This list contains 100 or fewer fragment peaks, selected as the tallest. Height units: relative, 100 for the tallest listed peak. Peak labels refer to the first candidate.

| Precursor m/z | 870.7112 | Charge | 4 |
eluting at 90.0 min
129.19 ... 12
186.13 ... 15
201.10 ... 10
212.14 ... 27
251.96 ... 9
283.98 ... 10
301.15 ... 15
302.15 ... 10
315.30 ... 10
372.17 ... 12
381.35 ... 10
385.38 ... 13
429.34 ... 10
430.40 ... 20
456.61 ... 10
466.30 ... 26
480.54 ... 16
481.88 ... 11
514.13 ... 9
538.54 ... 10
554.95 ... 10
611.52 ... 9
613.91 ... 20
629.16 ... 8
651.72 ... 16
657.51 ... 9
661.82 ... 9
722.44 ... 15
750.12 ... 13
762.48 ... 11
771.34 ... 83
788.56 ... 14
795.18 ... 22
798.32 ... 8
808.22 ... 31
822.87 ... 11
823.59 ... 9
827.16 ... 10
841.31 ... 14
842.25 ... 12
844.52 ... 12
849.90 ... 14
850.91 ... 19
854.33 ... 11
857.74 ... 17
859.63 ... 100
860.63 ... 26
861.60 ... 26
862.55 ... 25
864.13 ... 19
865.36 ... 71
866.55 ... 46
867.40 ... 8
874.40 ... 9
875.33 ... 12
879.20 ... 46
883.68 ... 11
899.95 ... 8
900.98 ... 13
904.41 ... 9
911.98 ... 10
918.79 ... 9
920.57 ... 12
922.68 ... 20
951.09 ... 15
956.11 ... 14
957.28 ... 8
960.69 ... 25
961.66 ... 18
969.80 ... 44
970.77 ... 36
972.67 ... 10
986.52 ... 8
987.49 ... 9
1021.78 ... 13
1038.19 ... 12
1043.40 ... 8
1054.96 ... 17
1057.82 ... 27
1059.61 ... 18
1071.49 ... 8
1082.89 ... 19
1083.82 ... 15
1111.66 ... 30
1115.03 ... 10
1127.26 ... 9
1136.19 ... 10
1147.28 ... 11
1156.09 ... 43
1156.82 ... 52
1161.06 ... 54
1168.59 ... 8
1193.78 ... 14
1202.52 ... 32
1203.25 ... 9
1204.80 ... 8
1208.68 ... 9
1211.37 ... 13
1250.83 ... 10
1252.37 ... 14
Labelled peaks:
| m/z | ion |
|---|---|
| 385.38 | b7(2+) |
| 762.48 | y7 |
| 808.22 | b23(3+) |
| 859.63 | y8 |
| 860.63 | y8 13C |
| 899.95 | y17(2+) |
| 960.69 | y9 |
| 961.66 | y9 13C |
| 969.80 | b18(2+) |
| 1043.40 | b30-H2O(3+) |
| 1059.61 | y10 |
| 1071.49 | y20(2+) |
| 1082.89 | b20(2+) |
| 1115.03 | y21(2+) |
| 1161.06 | b22(2+) |
| 1202.52 | b23-H2O(2+) |
| 1211.37 | b23(2+) |
Candidate sequences: {"LTFVNGHLVASLSDLDRVPEGVTVTPLNEAMGK": 0.90}
Modifications: none; Elemental formula: C153H251N41O49S; Theoretical neutral mass: 3478.8130 Da; Explained intensity: 24%; Bond coverage: 11 of 32; Order not fixed by the main ion series: L1-H7, L8-L12, D14-D16, R17-V18, P19-E20, G21-V22, L27-K33

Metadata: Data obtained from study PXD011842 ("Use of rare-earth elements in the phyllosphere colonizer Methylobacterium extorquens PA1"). Organism(s): Methylorubrum extorquens PA1. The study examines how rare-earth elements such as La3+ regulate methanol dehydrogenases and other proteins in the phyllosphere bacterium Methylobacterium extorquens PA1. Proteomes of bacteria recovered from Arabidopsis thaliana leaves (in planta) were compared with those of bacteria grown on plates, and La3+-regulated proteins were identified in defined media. Recorded for this sample: strain: PA1; material: bacterial cells; setting: in planta (Arabidopsis thaliana phyllosphere). The proteins had been digested by trypsin. Peptides were fragmented with HCD and the spectra were recorded on Orbitrap Fusion. The fragment scans are low resolution (about ±0.5 m/z).